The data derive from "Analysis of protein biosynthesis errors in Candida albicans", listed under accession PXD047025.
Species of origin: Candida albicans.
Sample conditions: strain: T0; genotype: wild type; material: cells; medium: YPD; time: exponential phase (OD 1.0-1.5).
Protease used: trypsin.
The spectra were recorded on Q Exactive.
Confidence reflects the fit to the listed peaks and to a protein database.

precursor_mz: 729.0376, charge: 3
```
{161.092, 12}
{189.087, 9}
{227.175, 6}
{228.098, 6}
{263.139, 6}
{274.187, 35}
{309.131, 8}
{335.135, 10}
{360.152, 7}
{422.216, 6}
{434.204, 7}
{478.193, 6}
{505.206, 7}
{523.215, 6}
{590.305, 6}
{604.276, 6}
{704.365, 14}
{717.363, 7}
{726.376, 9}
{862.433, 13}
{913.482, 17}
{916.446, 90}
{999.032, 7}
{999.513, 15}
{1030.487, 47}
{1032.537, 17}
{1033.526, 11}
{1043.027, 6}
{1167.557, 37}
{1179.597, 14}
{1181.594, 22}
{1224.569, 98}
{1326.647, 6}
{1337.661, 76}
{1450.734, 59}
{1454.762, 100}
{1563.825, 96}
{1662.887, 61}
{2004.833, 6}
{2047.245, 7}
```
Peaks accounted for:
- y5+, 704.365
- y7+, 916.446
- y8+, 1030.487
- y9+, 1167.557
- y10+, 1224.569
- y11+, 1337.661
- y12+, 1450.734
- y13+, 1563.825
- y14+, 1662.887
- y15++, 913.482
- b2+, 189.087
- b4+, 360.152
- b5+, 523.215
- y18-H2O++, 1033.526
- b3-H2O+, 228.098
- b5-H2O+, 505.206
- b6-H2O+, 604.276
- b7-H2O+, 717.363
- a2+, 161.092
- int II, 227.175
- int YV, 263.139
- int GHN, 309.131
- int GNY, 335.135
- int IGHN, 422.216
- int GNYV, 434.204
Shortlist:
#1 TSGNYVIIIGHNPDE(cam)NKTR 45%
#2 TSGNYVIIIGHNPDENK(cam)TR 30%
The doubt is over which residue is modified.